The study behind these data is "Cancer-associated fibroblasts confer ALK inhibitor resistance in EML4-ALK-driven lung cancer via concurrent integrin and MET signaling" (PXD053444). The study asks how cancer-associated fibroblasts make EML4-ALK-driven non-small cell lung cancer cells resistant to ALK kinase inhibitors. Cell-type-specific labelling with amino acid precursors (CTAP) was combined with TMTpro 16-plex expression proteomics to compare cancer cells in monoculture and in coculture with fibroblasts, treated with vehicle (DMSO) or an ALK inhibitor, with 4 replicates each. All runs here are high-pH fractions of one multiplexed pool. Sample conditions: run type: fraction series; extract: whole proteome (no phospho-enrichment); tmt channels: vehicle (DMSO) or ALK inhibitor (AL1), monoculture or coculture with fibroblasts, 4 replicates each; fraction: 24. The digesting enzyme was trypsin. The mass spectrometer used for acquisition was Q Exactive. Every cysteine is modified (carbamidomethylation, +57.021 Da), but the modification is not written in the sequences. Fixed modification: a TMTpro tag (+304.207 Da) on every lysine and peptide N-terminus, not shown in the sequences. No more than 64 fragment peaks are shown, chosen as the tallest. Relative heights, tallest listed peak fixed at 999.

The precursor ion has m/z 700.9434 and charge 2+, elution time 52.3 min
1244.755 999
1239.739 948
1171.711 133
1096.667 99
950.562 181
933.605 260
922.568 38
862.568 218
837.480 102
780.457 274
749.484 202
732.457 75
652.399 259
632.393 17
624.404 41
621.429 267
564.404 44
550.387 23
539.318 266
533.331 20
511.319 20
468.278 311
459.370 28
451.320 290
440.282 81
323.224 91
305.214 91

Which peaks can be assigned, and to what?
- 451.320: y1
- 564.404: y2
- 621.429: y3
- 749.484: y4
- 862.568: y5
- 933.605: y6
- 468.278: b1
- 539.318: b2
- 652.399: b3
- 780.457: b4
- 837.480: b5
- 950.562: b6
- 732.457: y4-NH3
- 440.282: a1
- 511.319: a2
- 624.404: a3
- 922.568: a6
- 305.214: cleaved tag

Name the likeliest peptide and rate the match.
YAIQGLK [99%]

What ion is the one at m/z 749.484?
m/z 749.484 is identified as y4, representing the last 4 residues (QGLK), charge 1+.

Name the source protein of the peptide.
Matrix metalloproteinase-14 (MMP14, P50281), residues 112 to 118.